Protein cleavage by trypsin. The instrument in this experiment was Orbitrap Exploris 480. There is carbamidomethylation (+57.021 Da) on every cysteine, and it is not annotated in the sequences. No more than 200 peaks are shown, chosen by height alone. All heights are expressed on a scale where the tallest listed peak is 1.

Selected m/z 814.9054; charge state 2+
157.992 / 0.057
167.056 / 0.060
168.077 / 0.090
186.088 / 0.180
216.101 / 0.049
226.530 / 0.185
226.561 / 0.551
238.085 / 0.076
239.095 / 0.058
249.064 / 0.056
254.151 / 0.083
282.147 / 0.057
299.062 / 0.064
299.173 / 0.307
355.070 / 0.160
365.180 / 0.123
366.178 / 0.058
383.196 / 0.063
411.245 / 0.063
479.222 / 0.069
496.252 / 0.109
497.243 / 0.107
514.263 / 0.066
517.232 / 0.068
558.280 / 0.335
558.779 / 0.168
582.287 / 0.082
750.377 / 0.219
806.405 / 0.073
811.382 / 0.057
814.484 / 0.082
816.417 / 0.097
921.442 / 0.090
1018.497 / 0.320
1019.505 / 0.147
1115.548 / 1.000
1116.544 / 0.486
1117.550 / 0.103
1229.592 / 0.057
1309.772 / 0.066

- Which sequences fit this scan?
  QGITNPPGNPAYNASK - 99%

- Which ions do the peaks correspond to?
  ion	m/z
y5	582.287
y7	750.377
y9	921.442
y10	1018.497
y11	1115.548
y11(2+)	558.280
y12	1229.592
b2	186.088
b3	299.173
b5	514.263
b2-H2O	168.077
b3-NH3	282.147
b4-NH3	383.196
b5-H2O	496.252
internal-NPPG	366.178
y11(2+) M+1	558.779
y10 M+1	1019.505
y11 M+1	1116.544
y11 M+2	1117.550

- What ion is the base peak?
  Identity of m/z 1115.548: y11 - the last 11 residues (PPGNPAYNASK), charge 1+.